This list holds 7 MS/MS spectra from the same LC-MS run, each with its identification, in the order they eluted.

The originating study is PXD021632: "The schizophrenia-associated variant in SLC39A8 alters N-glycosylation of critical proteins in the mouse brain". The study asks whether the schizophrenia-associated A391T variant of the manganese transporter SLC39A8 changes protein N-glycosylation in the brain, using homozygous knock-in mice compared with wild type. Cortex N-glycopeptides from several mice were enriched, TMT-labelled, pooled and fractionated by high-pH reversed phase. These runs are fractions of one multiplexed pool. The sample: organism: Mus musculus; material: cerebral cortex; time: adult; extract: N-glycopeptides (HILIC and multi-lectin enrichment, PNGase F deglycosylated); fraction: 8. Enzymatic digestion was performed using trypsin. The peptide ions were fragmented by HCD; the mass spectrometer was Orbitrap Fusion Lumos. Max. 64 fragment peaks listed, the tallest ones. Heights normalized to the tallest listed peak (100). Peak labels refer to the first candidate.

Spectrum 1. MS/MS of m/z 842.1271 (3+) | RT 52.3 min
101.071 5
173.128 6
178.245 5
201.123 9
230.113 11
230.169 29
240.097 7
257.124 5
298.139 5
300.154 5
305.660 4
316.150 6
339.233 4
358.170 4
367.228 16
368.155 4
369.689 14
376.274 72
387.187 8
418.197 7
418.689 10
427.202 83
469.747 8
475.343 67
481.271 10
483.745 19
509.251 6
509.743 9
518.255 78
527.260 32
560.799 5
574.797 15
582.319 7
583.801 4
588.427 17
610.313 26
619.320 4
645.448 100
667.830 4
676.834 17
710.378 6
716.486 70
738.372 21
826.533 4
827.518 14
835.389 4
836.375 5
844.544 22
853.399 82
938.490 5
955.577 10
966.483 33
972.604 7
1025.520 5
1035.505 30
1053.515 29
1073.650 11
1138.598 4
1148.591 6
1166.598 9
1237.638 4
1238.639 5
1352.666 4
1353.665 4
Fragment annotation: 376.274 [y1+ +K[TMT6plex]] | 475.343 [y2+ +V] | 588.427 [y3+ +L] | 645.448 [y4+ +G] | 716.486 [y5+ +A] | 844.544 [y6+ +Q] | 972.604 [y7+ +Q] | 1073.650 [y8+ +T] | 367.228 [b1+ +[TMT6plex]-H] | 481.271 [b2+ +N] | 610.313 [b3+ +E] | 305.660 [b3++] | 738.372 [b4+ +Q] | 369.689 [b4++] | 853.399 [b5+ +N[Deamidated]] | 427.202 [b5++] | 966.483 [b6+ +L] | 483.745 [b6++] | 1053.515 [b7+ +S] | 527.260 [b7++] | 1166.598 [b8+ +L] | 583.801 [b8++] | 1237.638 [b9+ +A] | 619.320 [b9++] | 1352.666 [b10+ +D] | 676.834 [b10++] | 1025.520 [b17++] | 827.518 [y6-NH3+] | 955.577 [y7-NH3+] | 835.389 [b5-H2O+] | 836.375 [b5-NH3+] | 418.197 [b5-H2O++] | 418.689 [b5-NH3++] | 1035.505 [b7-H2O+] | 518.255 [b7-H2O++] | 1148.591 [b8-H2O+] | 574.797 [b8-H2O++] | 667.830 [b10-H2O++] | 339.233 [a1+] | 582.319 [a3+] | 710.378 [a4+] | 938.490 [a6+] | 1138.598 [a8+] | 173.128 [internal-LS-CO] | 201.123 [internal-LS] | 230.113 [internal-TQ] | 257.124 [internal-QQ] | 298.139 [internal-N[Deamidated]LS-H2O] | 300.154 [internal-LAD] | 316.150 [internal-N[Deamidated]LS] | 358.170 [internal-TQQ] | 387.187 [internal-SLAD] | 101.071 [immonium Q] | 230.169 [intact tag] | 1238.639 [b9+ M+1] | 1353.665 [b10+ M+1]
Peptide: [TMT6plex]-HNEQN[Deamidated]LSLADVTQQAGLVK[TMT6plex], secure, 99%
Calculated monoisotopic mass: 2523.3699 Da
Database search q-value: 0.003

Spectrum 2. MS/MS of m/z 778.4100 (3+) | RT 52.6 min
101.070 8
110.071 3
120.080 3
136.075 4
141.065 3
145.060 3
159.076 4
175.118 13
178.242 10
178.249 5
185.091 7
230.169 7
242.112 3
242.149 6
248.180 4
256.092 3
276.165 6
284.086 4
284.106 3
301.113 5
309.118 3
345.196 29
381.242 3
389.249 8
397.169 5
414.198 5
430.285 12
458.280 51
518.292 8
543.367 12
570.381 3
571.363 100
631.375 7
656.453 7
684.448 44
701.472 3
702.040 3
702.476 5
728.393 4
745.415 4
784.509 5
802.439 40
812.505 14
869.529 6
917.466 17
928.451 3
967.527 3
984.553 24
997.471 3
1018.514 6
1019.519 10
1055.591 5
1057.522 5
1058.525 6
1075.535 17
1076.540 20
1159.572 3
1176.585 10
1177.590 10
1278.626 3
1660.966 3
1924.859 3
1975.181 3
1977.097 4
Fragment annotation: 175.118 [y1+ +R] | 276.165 [y2+ +T] | 389.249 [y3+ +L] | 518.292 [y4+ +E] | 631.375 [y5+ +L] | 745.415 [y6+ +N] | 802.439 [y7+ +G] | 917.466 [y8+ +D] | 1018.514 [y9+ +T] | 1075.535 [y10+ +G] | 1176.585 [y11+ +T] | 345.196 [b1+ +[TMT6plex]-D] | 458.280 [b2+ +L] | 571.363 [b3+ +I] | 684.448 [b4+ +L] | 812.505 [b5+ +Q] | 869.529 [b6+ +G] | 984.553 [b7+ +D] | 1055.591 [b8+ +A] | 728.393 [y6-NH3+] | 1057.522 [y10-H2O+] | 967.527 [b7-NH3+] | 430.285 [a2+] | 543.367 [a3+] | 656.453 [a4+] | 784.509 [a5+] | 141.065 [internal-TG-H2O] | 159.076 [internal-TG] | 242.149 [internal-LQ] | 301.113 [internal-QGD] | 414.198 [internal-LQGD] | 101.070 [immonium Q] | 230.169 [intact tag] | 1019.519 [y9+ M+1] | 1058.525 [y10-H2O+ M+1] | 1076.540 [y10+ M+1] | 1177.590 [y11+ M+1]
Peptide: [TMT6plex]-DLILQGDATTGTDGNLELTR at M+1, secure, 99%
Calculated monoisotopic mass: 2331.2121 Da

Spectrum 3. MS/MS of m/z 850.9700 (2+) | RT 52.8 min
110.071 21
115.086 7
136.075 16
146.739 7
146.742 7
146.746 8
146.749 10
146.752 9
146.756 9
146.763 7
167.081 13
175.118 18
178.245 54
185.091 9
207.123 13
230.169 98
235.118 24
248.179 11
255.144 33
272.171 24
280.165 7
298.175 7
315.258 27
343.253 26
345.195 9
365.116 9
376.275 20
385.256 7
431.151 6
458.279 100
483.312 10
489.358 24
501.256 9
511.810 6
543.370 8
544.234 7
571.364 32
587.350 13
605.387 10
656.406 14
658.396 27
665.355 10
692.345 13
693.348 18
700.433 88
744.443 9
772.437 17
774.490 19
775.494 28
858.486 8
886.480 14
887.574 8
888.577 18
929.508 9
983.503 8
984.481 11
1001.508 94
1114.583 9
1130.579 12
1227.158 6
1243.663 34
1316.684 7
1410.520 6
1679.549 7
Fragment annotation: 175.118 [y1+ +R] | 272.171 [y2+ +P] | 385.256 [y3+ +L] | 587.350 [y5+ +TT] | 700.433 [y6+ +L] | 929.508 [y8+ +NN[Deamidated]] | 1130.579 [y10+ +SN] | 1243.663 [y11+ +L] | 343.253 [b1+ +[TMT6plex]-L] | 458.279 [b2+ +D] | 571.364 [b3+ +L] | 658.396 [b4+ +S] | 772.437 [b5+ +N] | 886.480 [b6+ +N] | 1001.508 [b7+ +N[Deamidated]] | 1114.583 [b8+ +L] | 1316.684 [b10+ +TT] | 255.144 [y2-NH3+] | 983.503 [b7-H2O+] | 984.481 [b7-NH3+] | 315.258 [a1+] | 543.370 [a3+] | 744.443 [a5+] | 858.486 [a6+] | 431.151 [internal-SNNN[Deamidated]] | 230.169 [intact tag]
Peptide: [TMT6plex]-LDLSNNN[Deamidated]LTTLPR, secure, 99%
Calculated monoisotopic mass: 1699.9308 Da
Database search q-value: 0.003

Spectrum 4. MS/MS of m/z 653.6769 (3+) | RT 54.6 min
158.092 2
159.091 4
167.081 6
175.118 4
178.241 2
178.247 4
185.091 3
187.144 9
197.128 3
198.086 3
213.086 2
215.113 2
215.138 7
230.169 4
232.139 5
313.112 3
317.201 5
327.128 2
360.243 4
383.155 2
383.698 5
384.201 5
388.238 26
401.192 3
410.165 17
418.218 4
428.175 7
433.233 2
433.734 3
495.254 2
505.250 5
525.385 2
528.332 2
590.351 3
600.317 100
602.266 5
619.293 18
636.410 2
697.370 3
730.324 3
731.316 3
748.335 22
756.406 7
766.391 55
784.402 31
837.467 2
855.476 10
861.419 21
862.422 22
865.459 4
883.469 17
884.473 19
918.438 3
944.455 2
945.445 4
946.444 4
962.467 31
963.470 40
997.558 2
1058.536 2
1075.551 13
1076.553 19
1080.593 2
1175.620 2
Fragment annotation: 175.118 [y1+ +R] | 232.139 [y2+ +G] | 418.218 [y3+ +W] | 505.250 [y4+ +S] | 619.293 [y5+ +N] | 748.335 [y6+ +E] | 861.419 [y7+ +L] | 962.467 [y8+ +T] | 1075.551 [y9+ +I] | 317.201 [b1+ +[TMT6plex]-S] | 388.238 [b2+ +A] | 600.317 [b4+ +PD] | 697.370 [b5+ +P] | 784.402 [b6+ +S] | 883.469 [b7+ +V] | 158.092 [y1-NH3+] | 215.113 [y2-NH3+] | 401.192 [y3-NH3+] | 602.266 [y5-NH3+] | 730.324 [y6-H2O+] | 731.316 [y6-NH3+] | 944.455 [y8-H2O+] | 945.445 [y8-NH3+] | 766.391 [b6-H2O+] | 865.459 [b7-H2O+] | 360.243 [a2+] | 756.406 [a6+] | 855.476 [a7+] | 167.081 [internal-PS-H2O] | 185.091 [internal-PS] | 187.144 [internal-IT-CO] | 197.128 [internal-IT-H2O] | 213.086 [internal-PD] | 215.138 [internal-IT] | 159.091 [immonium W] | 230.169 [intact tag] | 862.422 [y7+ M+1] | 884.473 [b7+ M+1] | 946.444 [y8-NH3+ M+1] | 963.470 [y8+ M+1] | 1076.553 [y9+ M+1]
Peptide: [TMT6plex]-SAPDPSVITLENSWGR at M+1, secure, 99%
Calculated monoisotopic mass: 1957.0108 Da

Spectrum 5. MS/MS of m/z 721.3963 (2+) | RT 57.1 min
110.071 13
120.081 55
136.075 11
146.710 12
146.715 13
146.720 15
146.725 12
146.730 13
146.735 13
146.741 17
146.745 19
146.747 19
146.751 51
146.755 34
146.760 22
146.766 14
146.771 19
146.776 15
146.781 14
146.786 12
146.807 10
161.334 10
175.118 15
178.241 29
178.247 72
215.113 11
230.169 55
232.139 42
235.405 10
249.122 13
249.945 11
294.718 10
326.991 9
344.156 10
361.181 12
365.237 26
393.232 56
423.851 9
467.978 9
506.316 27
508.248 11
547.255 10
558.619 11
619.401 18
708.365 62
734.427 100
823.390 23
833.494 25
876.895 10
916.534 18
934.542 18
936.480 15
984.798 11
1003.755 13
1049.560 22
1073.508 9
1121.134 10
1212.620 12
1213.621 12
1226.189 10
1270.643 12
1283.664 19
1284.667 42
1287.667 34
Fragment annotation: 175.118 [y1+ +R] | 232.139 [y2+ +G] | 361.181 [y3+ +E] | 508.248 [y4+ +F] | 708.365 [y6+ +VT] | 823.390 [y7+ +N[Deamidated]] | 936.480 [y8+ +I] | 1049.560 [y9+ +L] | 393.232 [b1+ +[TMT6plex]-Y] | 506.316 [b2+ +L] | 619.401 [b3+ +I] | 734.427 [b4+ +N[Deamidated]] | 833.494 [b5+ +V] | 934.542 [b6+ +T] | 215.113 [y2-NH3+] | 344.156 [y3-NH3+] | 916.534 [b6-H2O+] | 365.237 [a1+] | 249.122 [internal-TF] | 120.081 [immonium F] | 136.075 [immonium Y] | 230.169 [intact tag]
Peptide: [TMT6plex]-YLIN[Deamidated]VTFEGR, secure, 99%
Calculated monoisotopic mass: 1440.7816 Da
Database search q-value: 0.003

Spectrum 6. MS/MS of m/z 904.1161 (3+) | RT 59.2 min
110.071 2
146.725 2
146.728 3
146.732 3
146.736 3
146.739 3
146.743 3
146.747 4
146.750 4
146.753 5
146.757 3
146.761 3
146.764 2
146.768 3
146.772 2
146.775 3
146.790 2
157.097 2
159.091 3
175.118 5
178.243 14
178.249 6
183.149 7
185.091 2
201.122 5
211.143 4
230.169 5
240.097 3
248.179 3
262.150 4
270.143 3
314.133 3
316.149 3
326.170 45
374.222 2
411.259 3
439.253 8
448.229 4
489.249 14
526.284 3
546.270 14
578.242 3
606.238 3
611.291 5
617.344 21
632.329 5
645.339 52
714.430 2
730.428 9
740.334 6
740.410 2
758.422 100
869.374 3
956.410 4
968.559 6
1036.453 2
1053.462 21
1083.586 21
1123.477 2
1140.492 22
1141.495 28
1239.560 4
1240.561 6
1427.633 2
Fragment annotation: 175.118 [y1+ +R] | 262.150 [y2+ +S] | 448.229 [y3+ +W] | 611.291 [y4+ +Y] | 740.334 [y5+ +E] | 869.374 [y6+ +E] | 956.410 [y7+ +S] | 1053.462 [y8+ +P] | 1140.492 [y9+ +S] | 1239.560 [y10+ +V] | 1427.633 [y12+ +ST] | 374.222 [b2+ +[TMT6plex]-SG] | 489.249 [b3+ +N[Deamidated]] | 546.270 [b4+ +G] | 645.339 [b5+ +V] | 758.422 [b6+ +L] | 968.559 [b8+ +PL] | 1083.586 [b9+ +N[Deamidated]] | 740.410 [b6-H2O+] | 617.344 [a5+] | 730.428 [a6+] | 157.097 [internal-GV] | 183.149 [internal-LP-CO] | 185.091 [internal-SP] | 201.122 [internal-LS] | 211.143 [internal-LP] | 314.133 [internal-PSE] | 316.149 [internal-N[Deamidated]LS] | 326.170 [internal-PLN[Deamidated]] | 439.253 [internal-LPLN[Deamidated]] | 526.284 [internal-PLN[Deamidated]LS] | 606.238 [internal-PSEEY] | 159.091 [immonium W] | 230.169 [intact tag] | 1141.495 [y9+ M+1] | 1240.561 [y10+ M+1]
Peptide: [TMT6plex]-SGN[Deamidated]GVLPLN[Deamidated]LSSTVSPSEEYWSR, secure, 98%
Calculated monoisotopic mass: 2709.3336 Da
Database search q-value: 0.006

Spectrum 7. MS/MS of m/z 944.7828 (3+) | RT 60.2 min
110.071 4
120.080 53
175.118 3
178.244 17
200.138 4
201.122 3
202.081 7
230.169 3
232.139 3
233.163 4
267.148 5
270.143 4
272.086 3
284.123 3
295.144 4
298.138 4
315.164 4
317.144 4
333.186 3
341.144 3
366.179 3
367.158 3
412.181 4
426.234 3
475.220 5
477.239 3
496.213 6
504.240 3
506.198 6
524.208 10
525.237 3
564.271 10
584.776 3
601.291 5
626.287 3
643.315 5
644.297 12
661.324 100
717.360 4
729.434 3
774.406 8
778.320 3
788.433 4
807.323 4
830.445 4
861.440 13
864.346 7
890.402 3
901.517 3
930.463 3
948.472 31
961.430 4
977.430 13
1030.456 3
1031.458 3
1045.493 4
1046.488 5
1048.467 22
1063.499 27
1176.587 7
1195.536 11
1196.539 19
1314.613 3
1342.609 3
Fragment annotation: 175.118 [y1+ +R] | 232.139 [y2+ +G] | 333.186 [y3+ +T] | 477.239 [y5+ +GS] | 564.271 [y6+ +S] | 661.324 [y7+ +P] | 774.406 [y8+ +I] | 861.440 [y9+ +S] | 948.472 [y10+ +S] | 1063.499 [y11+ +D] | 1176.587 [y12+ +I] | 524.208 [b5+] | 807.323 [b8+ +PAD] | 864.346 [b9+ +G] | 977.430 [b10+ +I] | 1048.467 [b11+ +A] | 1195.536 [b12+ +F] | 1342.609 [b13+ +F] | 643.315 [y7-H2O+] | 644.297 [y7-NH3+] | 930.463 [y10-H2O+] | 1045.493 [y11-H2O+] | 506.198 [b5-H2O+] | 1030.456 [b11-H2O+] | 496.213 [a5+] | 1314.613 [a13+] | 201.122 [internal-IS] | 202.081 [internal-SN] | 267.148 [internal-FF-CO] | 284.123 [internal-PAD] | 295.144 [internal-FF] | 315.164 [internal-ISN] | 341.144 [internal-PADG] | 366.179 [internal-AFF] | 110.071 [immonium H] | 120.080 [immonium F] | 1031.458 [b11-H2O+ M+1] | 1046.488 [y11-H2O+ M+1]
Peptide: SPDSHPADGIAFFISNIDSSIPSGSTGR, secure, 99%
Calculated monoisotopic mass: 2831.3362 Da